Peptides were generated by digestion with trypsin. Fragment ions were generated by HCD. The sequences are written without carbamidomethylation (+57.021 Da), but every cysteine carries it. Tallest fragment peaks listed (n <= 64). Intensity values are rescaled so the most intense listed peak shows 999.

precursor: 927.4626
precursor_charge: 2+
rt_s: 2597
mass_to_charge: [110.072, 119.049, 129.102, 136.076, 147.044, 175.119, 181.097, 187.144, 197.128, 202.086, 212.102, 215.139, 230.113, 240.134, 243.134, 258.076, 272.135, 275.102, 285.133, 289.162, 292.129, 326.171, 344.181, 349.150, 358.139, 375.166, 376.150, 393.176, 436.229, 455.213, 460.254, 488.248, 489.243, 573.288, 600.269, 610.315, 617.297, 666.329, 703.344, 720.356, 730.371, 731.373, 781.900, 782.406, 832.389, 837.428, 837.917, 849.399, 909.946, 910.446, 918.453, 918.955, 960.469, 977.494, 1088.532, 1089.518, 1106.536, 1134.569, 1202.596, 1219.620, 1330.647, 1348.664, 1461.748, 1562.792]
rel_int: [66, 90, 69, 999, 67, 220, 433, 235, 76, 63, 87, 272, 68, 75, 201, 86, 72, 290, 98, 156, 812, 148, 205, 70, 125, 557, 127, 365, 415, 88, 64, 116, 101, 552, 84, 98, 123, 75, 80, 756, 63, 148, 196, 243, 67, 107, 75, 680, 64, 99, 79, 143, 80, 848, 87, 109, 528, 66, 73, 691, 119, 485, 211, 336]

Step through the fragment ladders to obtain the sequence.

The precursor is at m/z 927.4626, its charge is 2+, and its neutral mass is 1852.911 Da.

y-ion ladder, read starting at the C-terminus, from H2O plus a proton (19.018):
y1 175.119: +156.101 = R
y2 289.162: +114.043 = N
y3 436.229: +147.067 = F
y4 573.288: +137.059 = H
y5 720.356: +147.068 = F
y6 849.399: +129.043 = E
y7 977.494: +128.095 = K
y8 1106.536: +129.042 = E
y9 1219.620: +113.084 = L/I
y10 1348.664: +129.044 = E
y11 1461.748: +113.084 = L/I
y12 1562.792: +101.044 = T
How far from the last y ion to MH+? 291.13 = perhaps Q + Y (order unknown)

b-ion ladder, read starting at the N-terminus, from a single proton (1.007):
b2 292.129: +291.122 = perhaps Q + Y (order unknown)
b3 393.176: +101.047 = T
b 1134.569: +741.393 = a gap (residues unknown)

What the steps support is <gap 291.122>TLELEKEFHFNR; they leave the rest open. Leu and Ile weigh the same, so both are written L.

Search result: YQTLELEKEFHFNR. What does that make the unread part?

291.122: YQ, 291.122 by calculation
Whole peptide: calculated 1852.911 Da, measured 1852.911.

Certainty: high, 99%
Explained peaks: 110.072 = immonium H, 136.076 = immonium Y, 175.119 = y1, 187.144 = int(TL-28), 197.128 = int(TL-18), 212.102 = int(QT-18), 215.139 = int(TL), 230.113 = int(QT), 243.134 = int(LE), 272.135 = y2-17, 275.102 = b2-17, 285.133 = int(FH), 289.162 = y2, 292.129 = b2, 326.171 = int(TLE-18), 344.181 = int(TLE), 375.166 = b3-18, 376.150 = b3-17, 393.176 = b3, 436.229 = y3, 488.248 = b4-18, 573.288 = y4, 610.315 = y9^2, 617.297 = b5-18, 720.356 = y5, 730.371 = b6-18, 731.373 = y11^2, 781.900 = y12^2, 782.406 = y12^2 isotope, 849.399 = y6, 918.453 = precursor-18^2, 918.955 = precursor-17^2, 960.469 = y7-17, 977.494 = y7, 1088.532 = y8-18, 1089.518 = y8-17, 1106.536 = y8, 1134.569 = b9, 1202.596 = y9-17, 1219.620 = y9, 1330.647 = y10-18, 1348.664 = y10, 1461.748 = y11, 1562.792 = y12